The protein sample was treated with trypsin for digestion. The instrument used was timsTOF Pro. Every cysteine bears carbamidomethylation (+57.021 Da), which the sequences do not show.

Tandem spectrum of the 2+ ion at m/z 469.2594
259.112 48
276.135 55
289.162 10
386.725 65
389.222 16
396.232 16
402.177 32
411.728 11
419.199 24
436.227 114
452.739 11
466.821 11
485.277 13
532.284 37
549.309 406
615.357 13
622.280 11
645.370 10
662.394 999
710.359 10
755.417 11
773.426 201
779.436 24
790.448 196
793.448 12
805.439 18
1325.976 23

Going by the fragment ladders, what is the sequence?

A neutral mass of 936.504 Da follows from the precursor at m/z 469.2594 with charge 2+.

y series (read from the C-terminus; start 19.018, water plus a proton):
y2 289.162: +270.144 = a gap consistent with N + R
y3 436.227: +147.065 = F
y4 549.309: +113.082 = L/I
y5 662.394: +113.085 = L/I
y6 790.448: +128.054 = Q
Final y -> MH+: 147.06 = F

With a proton (1.007) as the starting point, the b ladder from the N-terminus reads:
b2 276.135: +275.128 = a gap consistent with F + Q, or K + M(+15.99)
b3 389.222: +113.087 = L/I

Putting the steps together: FQLLF[gap 270.144]. This is not a full sequence. Each L may be isoleucine.

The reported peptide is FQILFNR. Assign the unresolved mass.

- NR: calculated 270.144, observed 270.144
The whole peptide comes to 936.518 Da, against 936.504 measured.

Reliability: almost certain
Fragment matches:
259.112,b2-NH3
276.135,b2
289.162,y2
389.222,b3
419.199,y3-NH3
436.227,y3
485.277,b4-NH3
532.284,y4-NH3
549.309,y4
645.370,y5-NH3
662.394,y5
773.426,y6-NH3
790.448,y6